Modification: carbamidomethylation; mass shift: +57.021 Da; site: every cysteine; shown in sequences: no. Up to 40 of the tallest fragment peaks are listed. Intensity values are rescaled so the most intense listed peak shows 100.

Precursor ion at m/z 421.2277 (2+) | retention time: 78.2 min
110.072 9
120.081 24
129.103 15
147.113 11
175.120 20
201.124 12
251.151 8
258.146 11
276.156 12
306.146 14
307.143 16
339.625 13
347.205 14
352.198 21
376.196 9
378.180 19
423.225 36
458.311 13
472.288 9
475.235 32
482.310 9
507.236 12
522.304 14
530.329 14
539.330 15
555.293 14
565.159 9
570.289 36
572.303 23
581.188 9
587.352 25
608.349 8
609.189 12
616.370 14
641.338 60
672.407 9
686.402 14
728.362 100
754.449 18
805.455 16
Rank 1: LSAFFEK
Est. probability: 99%
Close rivals: none close
Mods: none
Molecular formula: C41H60N8O11
Theoretical neutral mass: 840.4382 Da
Precursor mass error: +3.2 ppm
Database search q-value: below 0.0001
Protein's organism: Toxoplasma gondii
Measured neutral mass: 840.441 Da
Ion assignments: 147.113 y1, 276.156 y2, 423.225 y3, 570.289 y4, 641.338 y5, 728.362 y6, 201.124 b2, 129.103 y1-18, 258.146 y2-18, 306.146 int. SAF, 120.081 Imm-F

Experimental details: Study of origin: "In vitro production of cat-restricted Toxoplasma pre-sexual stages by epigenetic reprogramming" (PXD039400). The study covers Homo sapiens and Toxoplasma gondii RH. Conditions of this sample: strain: RH AP2XII-1 mAID / AP2XI-2 mAID; material: infected human foreskin fibroblast cells; genotype: AP2XII-1 and AP2XI-2 conditional double knockdown (auxin-inducible degron); treatment: indole-3-acetic acid (AP2 depletion); time: 48 h; medium: DMEM with 10% fetal bovine serum. Enzymatic digestion was performed using trypsin. The mass spectrometer was Q Exactive HF.